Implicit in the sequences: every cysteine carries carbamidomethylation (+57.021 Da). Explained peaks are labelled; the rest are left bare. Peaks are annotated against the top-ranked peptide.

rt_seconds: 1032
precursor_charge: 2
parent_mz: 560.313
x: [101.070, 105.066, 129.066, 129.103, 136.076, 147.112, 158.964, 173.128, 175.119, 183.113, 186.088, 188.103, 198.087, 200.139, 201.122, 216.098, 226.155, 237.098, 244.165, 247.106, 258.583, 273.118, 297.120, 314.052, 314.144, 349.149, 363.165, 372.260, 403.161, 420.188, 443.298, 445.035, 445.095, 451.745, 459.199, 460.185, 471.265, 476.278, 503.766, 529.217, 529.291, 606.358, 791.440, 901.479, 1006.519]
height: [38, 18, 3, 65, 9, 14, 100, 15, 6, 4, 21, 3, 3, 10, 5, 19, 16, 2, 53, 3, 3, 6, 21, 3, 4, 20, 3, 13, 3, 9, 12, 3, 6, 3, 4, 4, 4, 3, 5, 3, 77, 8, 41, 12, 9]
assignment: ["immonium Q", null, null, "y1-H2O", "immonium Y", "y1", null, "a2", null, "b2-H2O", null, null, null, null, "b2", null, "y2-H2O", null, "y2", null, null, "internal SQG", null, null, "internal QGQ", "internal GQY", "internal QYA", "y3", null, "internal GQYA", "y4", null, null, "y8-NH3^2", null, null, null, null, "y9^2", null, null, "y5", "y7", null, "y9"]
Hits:
  ISQGQYAKPK [0.99]
Modifications: none
Formula: C50H82N14O15
Explained intensity: 51%
Cleavages seen: 8 of 9
Protein: Efflux RND transporter periplasmic adaptor subunit (FUT82_12195, A0A0B7GRZ7)
Residues: 162-171
Precursor neutral mass: 1118.611 Da

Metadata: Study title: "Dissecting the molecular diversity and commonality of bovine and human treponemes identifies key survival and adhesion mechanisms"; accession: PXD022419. Digest: trypsin. Data acquired on Q Exactive.